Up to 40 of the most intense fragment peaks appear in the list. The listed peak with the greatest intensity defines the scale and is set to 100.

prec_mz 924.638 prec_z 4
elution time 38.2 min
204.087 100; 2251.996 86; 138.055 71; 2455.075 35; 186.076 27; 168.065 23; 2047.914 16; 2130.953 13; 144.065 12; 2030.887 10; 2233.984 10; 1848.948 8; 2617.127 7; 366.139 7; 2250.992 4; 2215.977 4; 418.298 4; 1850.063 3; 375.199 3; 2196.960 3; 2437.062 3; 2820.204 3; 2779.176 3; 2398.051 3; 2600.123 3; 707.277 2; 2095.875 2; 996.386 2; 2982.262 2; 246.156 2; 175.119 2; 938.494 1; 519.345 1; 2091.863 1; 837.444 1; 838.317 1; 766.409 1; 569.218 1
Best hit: (+304.21)-LTSC(+57.02)ATNASMC(+57.02)GDEAR with an N-glycan of about 1648 Da, composition not settled
How sure: 90%
Interpreted peaks:
138.06: HexNAc fragment
144.07: HexNAc fragment
168.07: HexNAc-2H2O
175.12: y1
186.08: HexNAc-H2O
204.09: HexNAc
246.16: y2
366.14: HexHexNAc
375.20: y3
418.30: b1
519.35: b2
707.28: y6
766.41: b4
837.44: b5
838.32: y7
938.49: b6
996.39: y9
2047.91: Y0
2250.99: Y1
2600.12: Y2+Fuc

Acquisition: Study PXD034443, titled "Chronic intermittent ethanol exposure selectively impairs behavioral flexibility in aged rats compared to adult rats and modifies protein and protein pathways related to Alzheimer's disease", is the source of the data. Origin (species): Rattus norvegicus. The sample: material: hippocampus; time: young adult (8 weeks old at start); tmt mix: ethanol gavage and water gavage rats; fraction: 17. Proteins were digested with trypsin. The mass spectrometer used for acquisition was Q Exactive HF.